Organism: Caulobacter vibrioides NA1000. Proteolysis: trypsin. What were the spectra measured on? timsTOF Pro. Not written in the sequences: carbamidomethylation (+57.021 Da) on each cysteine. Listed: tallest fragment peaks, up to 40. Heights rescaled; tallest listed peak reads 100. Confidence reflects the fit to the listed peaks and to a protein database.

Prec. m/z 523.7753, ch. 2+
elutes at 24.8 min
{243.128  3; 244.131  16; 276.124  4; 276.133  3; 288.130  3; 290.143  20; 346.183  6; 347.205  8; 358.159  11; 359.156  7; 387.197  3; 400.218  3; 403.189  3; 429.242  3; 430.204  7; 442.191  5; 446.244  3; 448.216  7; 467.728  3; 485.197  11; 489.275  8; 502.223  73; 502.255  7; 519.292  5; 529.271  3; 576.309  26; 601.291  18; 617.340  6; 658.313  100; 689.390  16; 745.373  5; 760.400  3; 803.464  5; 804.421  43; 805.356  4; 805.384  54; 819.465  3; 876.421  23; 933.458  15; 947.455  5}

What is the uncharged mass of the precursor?
The value is 1045.536 Da, the product of (m/z − 1.00728) and 2.

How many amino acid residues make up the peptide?
Number of residues: 9.

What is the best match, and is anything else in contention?
- LEDLSNSIR (confidence 0.99)

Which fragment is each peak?
358.159 → b3
489.275 → y4
576.309 → y5
689.390 → y6
804.421 → y7
933.458 → y8

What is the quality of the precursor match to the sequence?
Theory gives m/z 523.7775; the error is then -4.1 ppm.

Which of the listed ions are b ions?
b3.